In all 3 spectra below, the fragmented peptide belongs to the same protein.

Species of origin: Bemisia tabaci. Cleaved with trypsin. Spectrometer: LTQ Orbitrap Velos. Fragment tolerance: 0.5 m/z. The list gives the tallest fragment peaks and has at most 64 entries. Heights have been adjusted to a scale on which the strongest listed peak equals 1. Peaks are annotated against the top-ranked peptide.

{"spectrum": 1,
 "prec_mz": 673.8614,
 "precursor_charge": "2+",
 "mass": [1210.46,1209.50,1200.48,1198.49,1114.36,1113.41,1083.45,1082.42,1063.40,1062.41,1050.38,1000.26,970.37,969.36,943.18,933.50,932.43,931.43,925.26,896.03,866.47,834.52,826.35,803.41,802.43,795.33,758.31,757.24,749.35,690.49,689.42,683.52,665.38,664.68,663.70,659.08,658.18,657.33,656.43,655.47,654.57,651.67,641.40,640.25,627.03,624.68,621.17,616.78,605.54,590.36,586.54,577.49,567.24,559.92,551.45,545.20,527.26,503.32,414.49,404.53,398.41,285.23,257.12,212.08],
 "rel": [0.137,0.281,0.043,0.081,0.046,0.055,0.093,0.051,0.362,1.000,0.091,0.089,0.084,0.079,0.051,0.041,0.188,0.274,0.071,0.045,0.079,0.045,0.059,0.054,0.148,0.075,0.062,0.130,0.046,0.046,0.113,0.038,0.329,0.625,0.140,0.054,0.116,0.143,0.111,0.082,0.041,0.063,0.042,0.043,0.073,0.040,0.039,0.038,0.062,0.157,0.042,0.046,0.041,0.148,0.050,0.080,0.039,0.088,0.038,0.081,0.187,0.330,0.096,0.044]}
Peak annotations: 503.32 (y5), 590.36 (y6 +S), 689.42 (y7 +V), 802.43 (y8 +L), 931.43 (y9 +E), 1062.41 (y10 +M), 1209.50 (y11 +F), 285.23 (b2 +HF), 545.20 (b4 +ME), 757.24 (b6 +LV), 943.18 (b8 +SV), 1000.26 (b9 +G), 1113.41 (b10 +L), 1200.48 (b11 +S), 527.26 (b4-H2O), 640.25 (b5-H2O), 826.35 (b7-H2O), 925.26 (b8-H2O), 257.12 (a2), 664.68 (parent-H2O²⁺), 690.49 (y7+i), 758.31 (b6+i), 803.41 (y8+i), 932.43 (y9+i), 1063.40 (y10+i), 1114.36 (b10+i), 1210.46 (y11+i)
Suggested sequence: HFMELVSVGLSK
Chance of being right: 0.99

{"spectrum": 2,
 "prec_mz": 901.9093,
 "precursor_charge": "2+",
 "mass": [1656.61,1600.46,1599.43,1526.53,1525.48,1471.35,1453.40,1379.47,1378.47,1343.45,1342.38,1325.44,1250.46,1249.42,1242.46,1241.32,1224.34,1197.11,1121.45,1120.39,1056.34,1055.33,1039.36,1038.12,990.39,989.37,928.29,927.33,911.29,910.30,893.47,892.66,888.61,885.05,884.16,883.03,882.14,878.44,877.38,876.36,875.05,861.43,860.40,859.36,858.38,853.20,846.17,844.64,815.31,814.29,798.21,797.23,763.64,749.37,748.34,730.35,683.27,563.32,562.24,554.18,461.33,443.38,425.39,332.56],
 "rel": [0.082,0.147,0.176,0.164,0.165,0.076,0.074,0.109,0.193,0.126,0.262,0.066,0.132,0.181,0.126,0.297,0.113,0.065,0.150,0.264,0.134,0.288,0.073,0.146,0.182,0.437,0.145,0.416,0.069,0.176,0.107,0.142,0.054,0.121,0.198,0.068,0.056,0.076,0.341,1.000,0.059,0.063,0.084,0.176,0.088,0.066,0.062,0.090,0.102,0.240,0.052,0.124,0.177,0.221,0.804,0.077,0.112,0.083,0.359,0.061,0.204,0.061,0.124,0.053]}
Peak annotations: 461.33 (y4), 562.24 (y5 +T), 748.34 (y6 +W), 876.36 (y7 +Q), 989.37 (y8 +I), 1120.39 (y9 +M), 1249.42 (y10 +E), 1378.47 (y11 +E), 1525.48 (y12 +F), 844.64 (y13²⁺ +Y), 554.18 (b4), 683.27 (b5 +E), 814.29 (b6 +M), 927.33 (b7 +I), 1055.33 (b8 +Q), 1241.32 (b9 +W), 1342.38 (b10 +T), 1471.35 (b11 +E), 1599.43 (b12 +Q), 1656.61 (b13 +G), 730.35 (y6-H2O), 858.38 (y7-H2O), 859.36 (y7-NH3), 797.23 (b6-NH3), 910.30 (b7-NH3), 1224.34 (b9-NH3), 1325.44 (b10-NH3), 1453.40 (b11-H2O), 892.66 (parent-H2O²⁺), 563.32 (y5+i), 749.37 (y6+i), 798.21 (b6-NH3+i), 815.31 (b6+i), 860.40 (y7-NH3+i), 877.38 (y7+i), 911.29 (b7-NH3+i), 928.29 (b7+i), 990.39 (y8+i), 1056.34 (b8+i), 1121.45 (y9+i), 1242.46 (b9+i), 1250.46 (y10+i), 1343.45 (b10+i), 1379.47 (y11+i), 1526.53 (y12+i), 1600.46 (b12+i)
Suggested sequence: NYFEEMIQWTEQGK
Chance of being right: 0.99

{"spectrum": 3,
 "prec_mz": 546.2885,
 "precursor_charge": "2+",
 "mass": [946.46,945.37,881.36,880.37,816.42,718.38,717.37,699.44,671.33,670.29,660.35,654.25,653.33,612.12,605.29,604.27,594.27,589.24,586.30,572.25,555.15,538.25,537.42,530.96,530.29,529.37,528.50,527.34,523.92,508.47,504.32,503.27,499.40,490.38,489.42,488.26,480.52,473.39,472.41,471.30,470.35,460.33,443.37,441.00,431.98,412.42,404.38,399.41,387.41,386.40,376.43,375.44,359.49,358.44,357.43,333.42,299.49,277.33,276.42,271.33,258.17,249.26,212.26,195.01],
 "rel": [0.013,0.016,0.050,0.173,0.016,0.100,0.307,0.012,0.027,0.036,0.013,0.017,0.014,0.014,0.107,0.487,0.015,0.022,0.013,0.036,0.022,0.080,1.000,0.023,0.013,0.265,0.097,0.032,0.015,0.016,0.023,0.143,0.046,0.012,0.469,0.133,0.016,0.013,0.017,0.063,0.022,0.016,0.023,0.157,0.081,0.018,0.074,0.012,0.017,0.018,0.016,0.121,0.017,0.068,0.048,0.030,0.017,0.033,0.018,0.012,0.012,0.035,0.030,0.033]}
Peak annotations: 404.38 (y3 +QEK), 503.27 (y4 +V), 604.27 (y5 +T), 717.37 (y6 +L), 880.37 (y7 +Y), 441.00 (y7²⁺), 489.42 (y8²⁺ +P), 212.26 (b2 +NP), 375.44 (b3 +Y), 488.26 (b4 +L), 589.24 (b5 +T), 431.98 (y7-H2O²⁺), 195.01 (b2-NH3), 470.35 (b4-H2O), 471.30 (b4-NH3), 572.25 (b5-NH3), 670.29 (b6-H2O), 537.42 (parent-H2O²⁺), 376.43 (b3+i), 472.41 (b4-NH3+i), 504.32 (y4+i), 605.29 (y5+i), 718.38 (y6+i), 881.36 (y7+i)
Suggested sequence: NPYLTVQEK
Chance of being right: 0.99

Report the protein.
Small ribosomal subunit protein mS31 (BEMITA_LOCUS6646, A0A9P0F3R4).

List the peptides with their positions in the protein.
NYFEEMIQWTEQGK (267-280), HFMELVSVGLSK (322-333), NPYLTVQEK (334-342).

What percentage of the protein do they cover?
The peptides include 35 of the 387 residues of the protein (9%).